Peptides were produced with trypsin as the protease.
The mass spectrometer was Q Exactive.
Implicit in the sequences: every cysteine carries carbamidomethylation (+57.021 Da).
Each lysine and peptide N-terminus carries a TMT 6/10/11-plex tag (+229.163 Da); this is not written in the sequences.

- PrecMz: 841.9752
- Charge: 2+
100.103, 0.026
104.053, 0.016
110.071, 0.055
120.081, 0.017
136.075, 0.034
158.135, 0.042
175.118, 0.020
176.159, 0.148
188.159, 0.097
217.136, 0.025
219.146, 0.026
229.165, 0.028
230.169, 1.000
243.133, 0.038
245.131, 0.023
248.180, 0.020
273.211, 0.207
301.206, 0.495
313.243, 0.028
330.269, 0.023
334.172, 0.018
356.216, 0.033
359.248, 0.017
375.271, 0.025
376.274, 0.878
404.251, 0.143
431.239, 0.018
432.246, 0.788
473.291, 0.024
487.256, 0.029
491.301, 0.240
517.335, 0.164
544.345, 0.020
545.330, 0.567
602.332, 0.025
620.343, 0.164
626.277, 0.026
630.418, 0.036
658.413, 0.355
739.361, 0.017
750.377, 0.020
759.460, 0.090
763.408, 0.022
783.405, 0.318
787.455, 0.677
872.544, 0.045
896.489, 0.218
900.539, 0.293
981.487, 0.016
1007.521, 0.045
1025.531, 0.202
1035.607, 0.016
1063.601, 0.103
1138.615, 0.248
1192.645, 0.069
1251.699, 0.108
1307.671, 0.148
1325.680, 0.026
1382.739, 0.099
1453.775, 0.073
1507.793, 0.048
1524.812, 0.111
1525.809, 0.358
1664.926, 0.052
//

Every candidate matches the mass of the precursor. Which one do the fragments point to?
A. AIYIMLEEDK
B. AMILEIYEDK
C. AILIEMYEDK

Chosen: B (AMILEIYEDK).

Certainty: 0.99
Annotation: 104.053 immonium M; 136.075 immonium Y; 217.136 int. MI-CO; 230.169 tag ion; 243.133 int. LE; 245.131 int. MI; 273.211 a1; 301.206 b1; 356.216 int. ILE; 359.248 y1-NH3; 376.274 y1; 404.251 a2; 432.246 b2; 473.291 y2-H2O; 487.256 int. MILE; 491.301 y2; 517.335 a3; 545.330 b3; 602.332 y3-H2O; 620.343 y3; 630.418 a4; 658.413 b4; 759.460 a5; 783.405 y4; 787.455 b5; 872.544 a6; 896.489 y5; 900.539 b6; 1007.521 y6-H2O; 1025.531 y6; 1035.607 a7; 1063.601 b7; 1138.615 y7; 1192.645 b8; 1251.699 y8; 1307.671 b9; 1382.739 y9